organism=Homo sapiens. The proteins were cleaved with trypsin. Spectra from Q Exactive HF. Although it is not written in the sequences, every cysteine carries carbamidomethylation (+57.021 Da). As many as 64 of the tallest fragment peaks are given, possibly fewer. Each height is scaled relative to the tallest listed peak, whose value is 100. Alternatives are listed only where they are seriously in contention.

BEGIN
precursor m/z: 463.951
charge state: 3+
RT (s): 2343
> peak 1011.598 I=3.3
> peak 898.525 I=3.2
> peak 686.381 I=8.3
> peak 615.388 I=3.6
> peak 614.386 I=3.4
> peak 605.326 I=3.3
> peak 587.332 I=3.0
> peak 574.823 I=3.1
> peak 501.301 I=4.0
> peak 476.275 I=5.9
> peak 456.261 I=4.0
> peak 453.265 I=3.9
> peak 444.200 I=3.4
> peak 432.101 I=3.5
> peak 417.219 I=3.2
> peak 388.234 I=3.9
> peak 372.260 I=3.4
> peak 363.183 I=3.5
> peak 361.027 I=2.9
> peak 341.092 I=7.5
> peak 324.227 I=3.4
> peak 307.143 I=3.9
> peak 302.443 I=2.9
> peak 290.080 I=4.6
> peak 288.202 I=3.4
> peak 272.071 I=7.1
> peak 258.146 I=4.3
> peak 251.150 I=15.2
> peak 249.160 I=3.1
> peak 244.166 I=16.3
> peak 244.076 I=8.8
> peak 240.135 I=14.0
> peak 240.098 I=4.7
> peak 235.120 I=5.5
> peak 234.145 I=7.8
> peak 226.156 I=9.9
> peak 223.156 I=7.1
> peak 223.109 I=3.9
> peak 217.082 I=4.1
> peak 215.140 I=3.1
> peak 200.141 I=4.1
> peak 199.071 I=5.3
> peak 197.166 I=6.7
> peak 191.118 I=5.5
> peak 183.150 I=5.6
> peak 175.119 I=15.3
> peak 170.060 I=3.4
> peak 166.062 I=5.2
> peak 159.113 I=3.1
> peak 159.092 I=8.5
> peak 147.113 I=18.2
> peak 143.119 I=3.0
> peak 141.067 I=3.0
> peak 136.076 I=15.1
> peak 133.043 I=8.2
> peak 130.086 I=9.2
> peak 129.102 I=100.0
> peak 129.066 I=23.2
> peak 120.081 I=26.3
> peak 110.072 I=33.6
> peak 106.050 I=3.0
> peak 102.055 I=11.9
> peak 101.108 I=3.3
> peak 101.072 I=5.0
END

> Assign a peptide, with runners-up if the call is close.
* KLHIFHIEKPK (99%)

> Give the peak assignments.
a1 101.108 | immonium E 102.055 | immonium H 110.072 | immonium F 120.081 | y1-H2O 129.102 | y1-NH3 130.086 | y1 147.113 | y2-H2O 226.156 | y2 244.166 | y3 372.260 | y4 501.301 | y9^2 574.823 | y5 614.386 | y7 898.525 | y8 1011.598

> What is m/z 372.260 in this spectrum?
m/z 372.260 is due to y3, that is, the last 3 residues (KPK), charge 1+.

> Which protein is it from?
Serpin B10 (SERPINB10, P48595), residues 225 to 235.

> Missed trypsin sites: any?
Yes: after K1 (1 in all).